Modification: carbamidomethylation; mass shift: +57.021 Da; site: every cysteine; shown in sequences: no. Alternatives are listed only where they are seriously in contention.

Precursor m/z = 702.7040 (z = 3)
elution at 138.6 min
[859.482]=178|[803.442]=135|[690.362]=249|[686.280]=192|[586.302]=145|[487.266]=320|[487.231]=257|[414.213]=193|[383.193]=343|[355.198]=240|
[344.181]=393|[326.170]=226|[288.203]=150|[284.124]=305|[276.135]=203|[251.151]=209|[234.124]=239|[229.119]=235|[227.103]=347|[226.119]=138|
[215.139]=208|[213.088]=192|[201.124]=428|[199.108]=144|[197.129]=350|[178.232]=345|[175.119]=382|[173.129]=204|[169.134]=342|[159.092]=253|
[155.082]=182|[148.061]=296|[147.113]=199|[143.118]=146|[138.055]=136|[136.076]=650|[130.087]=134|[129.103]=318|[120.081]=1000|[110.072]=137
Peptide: IHYLYLQNNFITELPVE (0.85)
Formula: C100H148N22O28 | Monoisotopic mass: 2105.0833 Da | Mass error: +3.2 ppm | Intensity explained: 36% | Bonds covered: 7 of 16 | Protein: Prolargin (PRELP, P51888) | Location: 104-120 | Observed mass: 2105.090 Da | Cleavage: one end was not made by the enzyme | Residues whose order the peaks leave open: I1-H2, L4-Y5, Q7-T12, E13-L14, P15-V16
Explained peaks: 110.072: Imm-H, 120.081: Imm-F, 136.076: Imm-Y, 148.061: y1, 229.119: y2-H2O, 251.151: b2, 326.170: y3-H2O, 344.181: y3, 414.213: b3, 586.302: y5, 690.362: b5, 803.442: b6

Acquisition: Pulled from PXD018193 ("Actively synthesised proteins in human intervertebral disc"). The analysed material came from Homo sapiens. Conditions of this sample: material: nucleus pulposus; treatment: ex vivo explant culture with heavy arginine and lysine in hypoxia (1% oxygen); time: 7 days; medium: arginine- and lysine-free alpha-MEM with 10% dialysed FBS, Arg6 and Lys4. Enzyme: trypsin. Instrument used: Orbitrap Fusion Lumos. Fragmentation used: HCD.